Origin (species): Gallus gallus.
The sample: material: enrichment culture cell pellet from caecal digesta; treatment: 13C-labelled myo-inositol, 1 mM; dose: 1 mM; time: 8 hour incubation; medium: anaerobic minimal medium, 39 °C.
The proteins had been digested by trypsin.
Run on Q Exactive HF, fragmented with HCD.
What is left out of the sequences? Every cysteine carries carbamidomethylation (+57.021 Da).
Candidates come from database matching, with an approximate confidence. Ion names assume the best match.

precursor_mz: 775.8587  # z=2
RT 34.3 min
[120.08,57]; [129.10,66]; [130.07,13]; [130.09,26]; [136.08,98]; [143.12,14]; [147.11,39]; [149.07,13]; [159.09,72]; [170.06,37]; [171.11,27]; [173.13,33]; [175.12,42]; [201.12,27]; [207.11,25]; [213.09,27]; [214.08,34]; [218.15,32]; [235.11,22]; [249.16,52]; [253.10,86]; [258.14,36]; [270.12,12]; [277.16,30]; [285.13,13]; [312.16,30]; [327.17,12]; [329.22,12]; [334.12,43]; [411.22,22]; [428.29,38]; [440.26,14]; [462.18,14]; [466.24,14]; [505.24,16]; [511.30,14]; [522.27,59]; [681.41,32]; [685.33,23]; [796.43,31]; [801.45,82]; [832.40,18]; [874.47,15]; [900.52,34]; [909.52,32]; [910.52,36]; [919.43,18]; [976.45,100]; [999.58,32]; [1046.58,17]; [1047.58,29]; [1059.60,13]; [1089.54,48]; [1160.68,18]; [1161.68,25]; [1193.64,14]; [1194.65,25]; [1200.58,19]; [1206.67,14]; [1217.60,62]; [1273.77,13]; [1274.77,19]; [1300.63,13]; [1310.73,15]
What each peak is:
* 175.12 = y1 +R
* 522.27 = y4 +PYS
* 685.33 = y5 +Y
* 832.40 = y6 +F
* 919.43 = y7 +S
* 976.45 = y8 +G
* 1089.54 = y9 +L
* 1217.60 = y10 +Q
* 334.12 = b2 +WM[Oxidation]
* 462.18 = b3 +Q
* 505.24 = y4-NH3
* 1200.58 = y10-NH3
* 1300.63 = y11-CH4SO
* 270.12 = b2-CH4SO
* 258.14 = int. LGS
* 120.08 = Imm-F
* 136.08 = Imm-Y
* 159.09 = Imm-W
Proposed peptide: WM[Oxidation]QLGSFYPYSR 99%
Modified residues: oxidation on M2
Chemical formula: C73H99N17O19S
Backbone bonds with an ion: 8 of 11
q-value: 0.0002
Protein: alpha-glucosidase (SI, A0A8V0X7U5)
Protein positions: 1529-1540
Precursor neutral mass: 1549.703 Da
Order not fixed by the main ion series: W1-M2, P9-S11